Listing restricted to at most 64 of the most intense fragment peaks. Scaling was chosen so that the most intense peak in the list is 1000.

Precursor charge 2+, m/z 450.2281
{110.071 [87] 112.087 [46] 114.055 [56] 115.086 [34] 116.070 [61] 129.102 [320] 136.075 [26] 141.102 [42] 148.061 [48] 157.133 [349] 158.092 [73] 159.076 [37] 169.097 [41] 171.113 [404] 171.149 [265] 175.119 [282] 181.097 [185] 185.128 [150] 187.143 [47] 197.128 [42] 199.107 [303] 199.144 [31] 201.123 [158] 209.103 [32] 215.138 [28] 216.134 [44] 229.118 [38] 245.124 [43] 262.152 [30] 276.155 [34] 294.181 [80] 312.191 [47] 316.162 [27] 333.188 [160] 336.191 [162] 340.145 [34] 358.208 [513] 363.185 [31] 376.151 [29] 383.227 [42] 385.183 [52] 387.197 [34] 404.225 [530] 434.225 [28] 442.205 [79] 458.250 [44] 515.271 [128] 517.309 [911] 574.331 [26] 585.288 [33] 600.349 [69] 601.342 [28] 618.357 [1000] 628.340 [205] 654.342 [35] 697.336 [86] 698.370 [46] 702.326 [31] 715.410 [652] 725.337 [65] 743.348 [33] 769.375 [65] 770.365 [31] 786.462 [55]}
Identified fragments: immonium R-17 112.09, b1 114.06, y1-17 158.09, y1 175.12, y5^2 336.19, b3 385.18, b4 442.21, y3 458.25, y4 515.27, y5-17 654.34, a6 697.34, b6 725.34, y6-17 769.38
Peptide candidates: {"(+42.01)-ADRGPWR": "probable, 90%"}
Mods: acetylation on the N-terminus
Chemical formula: C39H58N14O11
Theoretical neutral mass: 898.4409 Da
Matched intensity: 13%
Bonds covered: 5 of 6
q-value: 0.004
Precursor neutral mass: 898.442 Da
Residues whose order the peaks leave open: P5-W6

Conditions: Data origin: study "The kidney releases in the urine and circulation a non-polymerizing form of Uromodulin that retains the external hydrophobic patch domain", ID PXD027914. The biological material was derived from Homo sapiens. Conditions of this sample: material: urine; method: Orbitrap Exploris 480, FAIMS 3 compensation voltages, 180 min gradient. Protein digestion was performed with trypsin. Fragmentation = HCD.